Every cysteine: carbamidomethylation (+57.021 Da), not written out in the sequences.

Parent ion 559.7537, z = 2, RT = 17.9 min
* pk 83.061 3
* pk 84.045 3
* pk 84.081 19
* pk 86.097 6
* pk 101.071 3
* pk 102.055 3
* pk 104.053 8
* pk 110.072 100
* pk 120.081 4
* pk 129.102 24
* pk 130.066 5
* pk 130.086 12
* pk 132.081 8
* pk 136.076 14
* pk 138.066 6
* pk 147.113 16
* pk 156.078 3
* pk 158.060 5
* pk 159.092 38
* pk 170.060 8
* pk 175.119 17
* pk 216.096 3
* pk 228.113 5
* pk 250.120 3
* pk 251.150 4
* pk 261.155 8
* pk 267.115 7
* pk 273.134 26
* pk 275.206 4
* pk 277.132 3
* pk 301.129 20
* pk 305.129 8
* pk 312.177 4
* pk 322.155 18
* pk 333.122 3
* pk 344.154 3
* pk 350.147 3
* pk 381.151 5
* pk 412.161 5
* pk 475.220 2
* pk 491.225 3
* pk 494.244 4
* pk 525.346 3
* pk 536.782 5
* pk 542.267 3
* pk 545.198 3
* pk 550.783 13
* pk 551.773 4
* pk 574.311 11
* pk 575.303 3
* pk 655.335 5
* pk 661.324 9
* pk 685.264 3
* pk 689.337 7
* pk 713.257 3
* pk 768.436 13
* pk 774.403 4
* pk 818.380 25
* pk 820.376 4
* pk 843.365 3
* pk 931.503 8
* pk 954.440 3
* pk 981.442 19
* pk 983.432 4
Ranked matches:
- HYEDYVHR | 99%
Modified residues: none
Molecular formula: C50H67N15O15
Mass error: -1.1 ppm
Bond coverage: 6 of 7
Source protein: Probable ATP-dependent RNA helicase DDX46 (DDX46, Q7L014)
Species: Homo sapiens
What each peak is: 84.05 immonium E-H2O; 102.06 immonium E; 110.07 immonium H; 136.08 immonium Y; 175.12 y1; 273.13 a2; 301.13 b2; 312.18 y2; 412.16 b3-H2O; 491.23 y7 2+; 545.20 b4; 574.31 y4; 689.34 y5; 818.38 y6; 981.44 y7

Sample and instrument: Sample from Homo sapiens. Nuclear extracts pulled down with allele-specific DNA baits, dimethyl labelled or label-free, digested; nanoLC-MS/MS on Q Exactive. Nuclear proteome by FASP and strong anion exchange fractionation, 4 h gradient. Experimental condition: strain: LoVo. Note that fragmentation was by HCD.